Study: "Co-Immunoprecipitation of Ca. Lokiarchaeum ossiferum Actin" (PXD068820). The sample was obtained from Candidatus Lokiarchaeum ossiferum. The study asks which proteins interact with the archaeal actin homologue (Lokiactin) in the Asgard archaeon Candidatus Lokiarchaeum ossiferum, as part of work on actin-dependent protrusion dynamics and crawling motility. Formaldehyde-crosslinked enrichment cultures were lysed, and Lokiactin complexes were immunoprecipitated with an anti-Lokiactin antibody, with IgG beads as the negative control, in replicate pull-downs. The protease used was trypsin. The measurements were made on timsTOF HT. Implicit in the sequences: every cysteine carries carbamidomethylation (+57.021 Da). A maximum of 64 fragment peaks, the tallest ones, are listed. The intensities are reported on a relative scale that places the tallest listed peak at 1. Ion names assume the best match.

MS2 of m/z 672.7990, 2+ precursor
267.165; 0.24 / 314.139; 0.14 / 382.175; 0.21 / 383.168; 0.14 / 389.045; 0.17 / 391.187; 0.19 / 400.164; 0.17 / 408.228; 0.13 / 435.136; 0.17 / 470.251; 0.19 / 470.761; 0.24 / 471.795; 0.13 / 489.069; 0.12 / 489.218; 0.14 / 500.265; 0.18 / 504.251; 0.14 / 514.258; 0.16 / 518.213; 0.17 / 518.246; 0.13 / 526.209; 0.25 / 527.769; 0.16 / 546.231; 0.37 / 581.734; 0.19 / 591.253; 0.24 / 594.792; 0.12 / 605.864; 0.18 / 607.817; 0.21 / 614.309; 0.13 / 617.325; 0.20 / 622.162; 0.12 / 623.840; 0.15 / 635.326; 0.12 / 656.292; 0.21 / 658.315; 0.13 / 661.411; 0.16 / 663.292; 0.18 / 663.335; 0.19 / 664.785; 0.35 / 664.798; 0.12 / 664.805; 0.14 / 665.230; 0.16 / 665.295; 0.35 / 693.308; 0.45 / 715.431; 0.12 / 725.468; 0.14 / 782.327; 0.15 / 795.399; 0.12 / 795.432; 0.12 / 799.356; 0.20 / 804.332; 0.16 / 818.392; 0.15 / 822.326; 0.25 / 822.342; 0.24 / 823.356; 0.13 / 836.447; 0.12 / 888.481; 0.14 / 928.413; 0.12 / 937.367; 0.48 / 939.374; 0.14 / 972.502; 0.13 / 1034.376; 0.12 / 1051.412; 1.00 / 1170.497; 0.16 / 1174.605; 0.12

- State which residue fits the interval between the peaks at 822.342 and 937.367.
  Observed difference: 115.025. Matching residue: aspartate (D). Residue mass: 115.027.

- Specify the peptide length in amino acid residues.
  Residue count: 10.

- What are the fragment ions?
  - y3 +NFK, 408.228
- y6 +FED, 799.356
- y7 +E, 928.413
- b4, 546.231
- b5 +F, 693.308
- b6 +E, 822.342
- b7 +D, 937.367
- b8 +N, 1051.412
- b8(2+), 526.209
- y6-NH3, 782.327
- b3-NH3, 400.164
- b6-H2O, 804.332
- b8-NH3, 1034.376

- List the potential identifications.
  MREEFEDNFK [99%]

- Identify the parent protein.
  ATP-dependent RNA helicase SrmB (NEF87_000481, A0ABY6HL95), residues 1007 to 1016.

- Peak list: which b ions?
  b4, b5, b6, b7 and b8.